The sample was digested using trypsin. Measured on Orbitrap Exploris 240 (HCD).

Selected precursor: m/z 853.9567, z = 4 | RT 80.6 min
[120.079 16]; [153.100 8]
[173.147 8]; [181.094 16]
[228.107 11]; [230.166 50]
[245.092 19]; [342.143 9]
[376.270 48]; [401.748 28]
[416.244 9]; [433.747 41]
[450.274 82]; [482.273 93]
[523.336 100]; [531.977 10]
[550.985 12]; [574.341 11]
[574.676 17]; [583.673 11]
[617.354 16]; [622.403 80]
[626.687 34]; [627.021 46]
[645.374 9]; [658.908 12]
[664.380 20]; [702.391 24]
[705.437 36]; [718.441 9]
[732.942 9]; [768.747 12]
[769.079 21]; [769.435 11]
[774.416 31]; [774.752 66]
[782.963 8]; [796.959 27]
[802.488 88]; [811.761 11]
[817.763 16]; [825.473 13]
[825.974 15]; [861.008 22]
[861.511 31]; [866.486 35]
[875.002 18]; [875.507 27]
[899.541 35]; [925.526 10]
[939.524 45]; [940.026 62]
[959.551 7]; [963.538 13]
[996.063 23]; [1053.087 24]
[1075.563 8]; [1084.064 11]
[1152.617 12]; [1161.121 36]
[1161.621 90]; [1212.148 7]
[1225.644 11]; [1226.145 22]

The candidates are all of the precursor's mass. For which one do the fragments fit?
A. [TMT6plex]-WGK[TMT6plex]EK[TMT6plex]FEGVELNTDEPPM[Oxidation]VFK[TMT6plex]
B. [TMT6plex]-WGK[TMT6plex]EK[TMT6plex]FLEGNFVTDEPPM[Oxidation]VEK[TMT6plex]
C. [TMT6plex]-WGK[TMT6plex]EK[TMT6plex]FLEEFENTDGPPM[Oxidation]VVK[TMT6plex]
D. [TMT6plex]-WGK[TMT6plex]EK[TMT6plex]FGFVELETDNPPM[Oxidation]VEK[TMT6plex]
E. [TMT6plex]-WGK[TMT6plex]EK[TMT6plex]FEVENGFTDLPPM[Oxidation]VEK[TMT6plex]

The peptide is [TMT6plex]-WGK[TMT6plex]EK[TMT6plex]FEGVELNTDEPPM[Oxidation]VFK[TMT6plex] (A).

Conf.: very strong, 99%
Identified fragments:
523.34 → y2
482.27 → y6 2+
1161.62 → b14 2+ isotope
802.49 → y5-CH4SO
450.27 → y6-CH4SO 2+
622.40 → y3
774.75 → b14 3+ isotope
940.03 → b10 2+ isotope
230.17 → tag ion
376.27 → y1
627.02 → b10 3+ isotope
939.52 → b10 2+
433.75 → y5 2+
1161.12 → b14 2+
705.44 → y4-CH4SO
899.54 → y6-CH4SO
866.49 → y5
626.69 → b10 3+
774.42 → b14 3+
401.75 → y5-CH4SO 2+
796.96 → b7 2+
875.51 → b9 2+ isotope
1053.09 → b12 2+
702.39 → b12 3+
996.06 → b11 2+
1226.15 → b15 2+ isotope
664.38 → b11 3+
245.09 → internal-PM[Oxidation]
875.00 → b9 2+
120.08 → imm(F)
825.97 → b8 2+ isotope
825.47 → b8 2+
963.54 → y6
658.91 → b5 2+
1152.62 → b14-NH3 2+
583.67 → b9 3+
769.44 → y4
1225.64 → b15 2+
416.24 → b1
342.14 → internal-PPM[Oxidation]
959.55 → b4